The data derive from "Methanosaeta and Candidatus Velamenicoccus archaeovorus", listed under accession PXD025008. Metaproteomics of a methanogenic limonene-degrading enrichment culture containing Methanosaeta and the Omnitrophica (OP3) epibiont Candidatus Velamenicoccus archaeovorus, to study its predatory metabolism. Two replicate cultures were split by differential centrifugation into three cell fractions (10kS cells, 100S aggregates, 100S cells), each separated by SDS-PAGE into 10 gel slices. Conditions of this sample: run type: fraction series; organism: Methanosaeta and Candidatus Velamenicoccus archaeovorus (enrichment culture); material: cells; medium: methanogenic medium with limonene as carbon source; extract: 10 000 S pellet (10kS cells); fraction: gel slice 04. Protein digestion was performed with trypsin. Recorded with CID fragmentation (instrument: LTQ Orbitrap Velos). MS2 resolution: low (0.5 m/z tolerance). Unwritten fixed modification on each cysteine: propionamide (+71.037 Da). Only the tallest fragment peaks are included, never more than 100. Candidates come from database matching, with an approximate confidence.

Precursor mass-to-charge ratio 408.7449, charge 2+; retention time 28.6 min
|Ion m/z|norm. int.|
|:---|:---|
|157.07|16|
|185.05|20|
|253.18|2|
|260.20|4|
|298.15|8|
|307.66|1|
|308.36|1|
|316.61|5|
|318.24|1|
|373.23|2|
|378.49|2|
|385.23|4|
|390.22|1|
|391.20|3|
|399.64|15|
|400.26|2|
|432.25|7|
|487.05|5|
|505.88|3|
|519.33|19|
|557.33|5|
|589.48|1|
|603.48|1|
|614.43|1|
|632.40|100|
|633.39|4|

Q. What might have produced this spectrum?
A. AILSGDIK
Posterior probability: 0.99

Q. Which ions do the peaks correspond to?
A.
260.20	y2+
432.25	y4+
519.33	y5+
632.40	y6+
316.61	y6++
185.05	b2+
298.15	b3+
385.23	b4+
557.33	b6+
157.07	a2+
399.64	p-H2O++
633.39	y6+ isotope

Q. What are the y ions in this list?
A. y2, y4, y5 and y6.

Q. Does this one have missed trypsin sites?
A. No site was missed.

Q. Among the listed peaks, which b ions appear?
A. b2, b3, b4 and b6.

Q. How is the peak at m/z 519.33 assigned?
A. Ion y5+ is the peak at m/z 519.33: the last 5 residues (SGDIK), charge 1+.